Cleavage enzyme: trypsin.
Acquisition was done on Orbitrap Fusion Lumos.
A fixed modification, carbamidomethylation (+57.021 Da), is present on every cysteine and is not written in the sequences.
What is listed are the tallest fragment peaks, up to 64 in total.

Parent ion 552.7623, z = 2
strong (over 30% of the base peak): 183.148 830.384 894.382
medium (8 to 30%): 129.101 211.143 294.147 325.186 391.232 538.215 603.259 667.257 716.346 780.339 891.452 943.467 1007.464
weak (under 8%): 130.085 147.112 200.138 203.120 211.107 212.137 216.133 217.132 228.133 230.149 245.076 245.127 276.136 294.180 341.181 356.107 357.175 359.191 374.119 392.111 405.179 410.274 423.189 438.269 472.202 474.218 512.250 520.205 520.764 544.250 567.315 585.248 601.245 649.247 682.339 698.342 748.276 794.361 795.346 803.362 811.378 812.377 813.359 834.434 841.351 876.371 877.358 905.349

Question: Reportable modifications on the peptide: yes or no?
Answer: The answer is yes: oxidation on M8.

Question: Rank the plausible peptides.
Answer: PINIEDEM(ox)K 0.99

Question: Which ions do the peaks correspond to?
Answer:
ion	m/z
y1	147.112
y2	294.147
y3	423.189
y4	538.215
y5	667.257
y6	780.339
y7	894.382
y8	1007.464
b2	211.143
b3	325.186
b4	438.269
b5	567.315
b6	682.339
b7	811.378
y1-H2O	129.101
y1-NH3	130.085
y2-CH4SO	230.149
y2-H2O	276.136
y3-CH4SO	359.191
y3-H2O	405.179
y4-CH4SO	474.218
y4-H2O	520.205
y5-CH4SO	603.259
y5-H2O	649.247
y6-CH4SO	716.346
y7-CH4SO	830.384
y7-H2O	876.371
y7-NH3	877.358
y8-CH4SO	943.467
a2	183.148
a4	410.274
p-CH4SO(2+)	520.764
p-NH3(2+)	544.250
internal IN-CO	200.138
internal IN	228.133
internal ED	245.076
internal EDE-H2O	356.107
internal NIE	357.175
internal EDE	374.119
internal DEM(ox)	392.111
internal NIED	472.202

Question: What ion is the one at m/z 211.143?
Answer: m/z 211.143 is b2: the first 2 residues (PI), charge 1+.